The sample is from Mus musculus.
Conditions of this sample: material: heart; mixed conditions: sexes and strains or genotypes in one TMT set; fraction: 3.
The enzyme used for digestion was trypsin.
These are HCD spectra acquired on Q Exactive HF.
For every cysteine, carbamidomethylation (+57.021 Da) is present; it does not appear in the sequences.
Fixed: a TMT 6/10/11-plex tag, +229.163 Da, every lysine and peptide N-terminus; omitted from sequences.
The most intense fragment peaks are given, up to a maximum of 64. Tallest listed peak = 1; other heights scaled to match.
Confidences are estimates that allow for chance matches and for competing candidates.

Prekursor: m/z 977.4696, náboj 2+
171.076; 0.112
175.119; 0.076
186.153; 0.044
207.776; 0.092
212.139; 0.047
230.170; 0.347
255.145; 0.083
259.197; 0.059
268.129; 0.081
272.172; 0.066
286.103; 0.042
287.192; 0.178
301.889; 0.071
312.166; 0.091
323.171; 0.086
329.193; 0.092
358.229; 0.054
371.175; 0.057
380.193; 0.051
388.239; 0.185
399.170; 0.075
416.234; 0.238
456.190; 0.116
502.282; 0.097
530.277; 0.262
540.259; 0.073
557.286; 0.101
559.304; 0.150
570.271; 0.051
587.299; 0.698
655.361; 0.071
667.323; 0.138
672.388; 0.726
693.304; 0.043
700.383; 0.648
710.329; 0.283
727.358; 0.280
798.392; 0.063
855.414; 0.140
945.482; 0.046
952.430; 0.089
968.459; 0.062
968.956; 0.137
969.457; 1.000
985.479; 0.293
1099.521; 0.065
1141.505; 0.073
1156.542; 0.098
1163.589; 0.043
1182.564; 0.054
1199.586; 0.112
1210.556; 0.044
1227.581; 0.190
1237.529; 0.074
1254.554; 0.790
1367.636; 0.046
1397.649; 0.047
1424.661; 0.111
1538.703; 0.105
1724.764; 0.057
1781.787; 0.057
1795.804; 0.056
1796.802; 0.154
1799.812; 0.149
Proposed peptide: GENGLP[Oxidation]GDNGAP[Oxidation]GPMGPR (75%)
Neutral mass: 1952.925 Da
Explained peaks:
* 969.457 = y10
* 1254.554 = y13
* 672.388 = a5
* 587.299 = b4
* 700.383 = b5
* 230.170 = whole tag
* 985.479 = b8
* 710.329 = y7-NH3
* 727.358 = y7
* 530.277 = b3
* 416.234 = b2
* 1227.581 = b11
* 388.239 = a2
* 287.192 = b1
* 559.304 = a4
* 855.414 = y9
* 968.956 = p-NH3 2+
* 456.190 = internal-P[Oxidation]GPMG
* 1199.586 = a11
* 171.076 = internal-P[Oxidation]G
* 1424.661 = y15
* 1538.703 = y16
* 557.286 = y5
* 1156.542 = b10
* 502.282 = a3
* 329.193 = y3
* 312.166 = y3-NH3
* 952.430 = y10-NH3
* 255.145 = y2-NH3
* 268.129 = internal-P[Oxidation]GP
* 175.119 = y1
* 399.170 = internal-P[Oxidation]GPM
* 1237.529 = y13-NH3
* 540.259 = y5-NH3
* 1141.505 = y12
* 272.172 = y2
* 1099.521 = b9
* 798.392 = y8
* 968.459 = p-H2O 2+
* 259.197 = a1
* 570.271 = b4-NH3
* 1397.649 = b13
* 1367.636 = y14
* 1210.556 = b11-NH3
* 286.103 = internal-P[Oxidation]GD